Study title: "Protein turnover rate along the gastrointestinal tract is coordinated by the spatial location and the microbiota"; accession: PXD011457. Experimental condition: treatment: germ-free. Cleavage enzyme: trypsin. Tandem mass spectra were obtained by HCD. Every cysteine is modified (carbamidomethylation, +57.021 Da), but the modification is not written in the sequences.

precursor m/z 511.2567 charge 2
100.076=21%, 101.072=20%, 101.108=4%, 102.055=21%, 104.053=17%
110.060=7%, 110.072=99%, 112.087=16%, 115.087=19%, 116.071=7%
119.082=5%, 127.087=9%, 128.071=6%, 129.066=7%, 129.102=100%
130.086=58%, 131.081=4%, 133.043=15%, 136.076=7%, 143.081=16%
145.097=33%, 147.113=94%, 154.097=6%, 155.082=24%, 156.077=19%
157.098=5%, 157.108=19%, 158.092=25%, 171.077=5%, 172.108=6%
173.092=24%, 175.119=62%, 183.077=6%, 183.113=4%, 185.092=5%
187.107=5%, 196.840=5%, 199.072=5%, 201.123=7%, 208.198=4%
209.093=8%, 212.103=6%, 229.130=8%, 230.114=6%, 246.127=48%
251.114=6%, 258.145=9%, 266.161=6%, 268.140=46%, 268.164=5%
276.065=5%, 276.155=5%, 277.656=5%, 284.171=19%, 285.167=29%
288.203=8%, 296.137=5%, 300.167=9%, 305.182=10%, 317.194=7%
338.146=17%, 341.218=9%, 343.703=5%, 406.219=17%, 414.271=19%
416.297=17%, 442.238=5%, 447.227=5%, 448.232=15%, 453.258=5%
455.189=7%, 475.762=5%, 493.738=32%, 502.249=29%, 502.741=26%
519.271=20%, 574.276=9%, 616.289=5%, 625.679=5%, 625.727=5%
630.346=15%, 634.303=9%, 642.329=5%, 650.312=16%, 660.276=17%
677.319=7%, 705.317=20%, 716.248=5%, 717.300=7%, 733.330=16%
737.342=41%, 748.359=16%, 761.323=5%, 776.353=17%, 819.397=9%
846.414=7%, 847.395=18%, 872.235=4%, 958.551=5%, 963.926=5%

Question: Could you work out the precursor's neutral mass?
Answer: Subtract 1.00728 from the m/z and multiply the result by 2: 1020.499 Da.

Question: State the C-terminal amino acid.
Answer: Arginine, written R.

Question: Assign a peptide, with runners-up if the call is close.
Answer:
1. QRSMAMAAR	confident

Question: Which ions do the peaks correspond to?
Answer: 101.072 -> a1, 104.053 -> imm. M, 112.087 -> imm. R-NH3, 157.108 -> y1-H2O, 158.092 -> y1-NH3, 175.119 -> y1, 229.130 -> y2-NH3, 268.140 -> b2-NH3, 285.167 -> b2, 300.167 -> y3-NH3, 317.194 -> y3, 447.227 -> y8(2+), 448.232 -> y4, 502.249 -> precursor-H2O(2+), 502.741 -> precursor-NH3(2+), 519.271 -> y5, 574.276 -> b5, 650.312 -> y6, 677.319 -> a6, 705.317 -> b6, 737.342 -> y7, 748.359 -> a7, 776.353 -> b7, 819.397 -> a8, 847.395 -> b8

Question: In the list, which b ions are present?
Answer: b2, b5, b6, b7 and b8.

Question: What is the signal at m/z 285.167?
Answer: m/z 285.167 corresponds to b2, i.e. the first 2 residues (QR), charge 1+.

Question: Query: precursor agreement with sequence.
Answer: The expected m/z is 511.2551, making the error +3.1 ppm.